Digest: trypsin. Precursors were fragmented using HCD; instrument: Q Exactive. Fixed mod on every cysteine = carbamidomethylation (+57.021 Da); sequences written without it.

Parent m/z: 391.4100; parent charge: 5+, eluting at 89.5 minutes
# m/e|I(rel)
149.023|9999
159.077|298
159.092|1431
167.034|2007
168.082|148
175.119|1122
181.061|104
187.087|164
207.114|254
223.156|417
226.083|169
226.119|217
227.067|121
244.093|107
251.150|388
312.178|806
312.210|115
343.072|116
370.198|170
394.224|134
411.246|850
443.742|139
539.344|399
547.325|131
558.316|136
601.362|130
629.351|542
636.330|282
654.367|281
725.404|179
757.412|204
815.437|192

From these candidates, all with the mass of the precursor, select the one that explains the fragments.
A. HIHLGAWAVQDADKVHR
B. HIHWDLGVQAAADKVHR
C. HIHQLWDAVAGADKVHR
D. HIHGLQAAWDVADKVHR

Answer: A, HIHLGAWAVQDADKVHR. Matches among the b and y ions: 11 for A, 7 for B, 9 for C and 9 for D.

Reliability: 99%
Peak assignments: imm W at 159.092, y1 at 175.119, a2 at 223.156, b2 at 251.150, y2 at 312.178, b3-H2O at 370.198, y3-NH3 at 394.224, y3 at 411.246, b8++ at 443.742, y4 at 539.344, b5 at 558.316, a6 at 601.362, b6 at 629.351, y5 at 654.367, y6 at 725.404, b7 at 815.437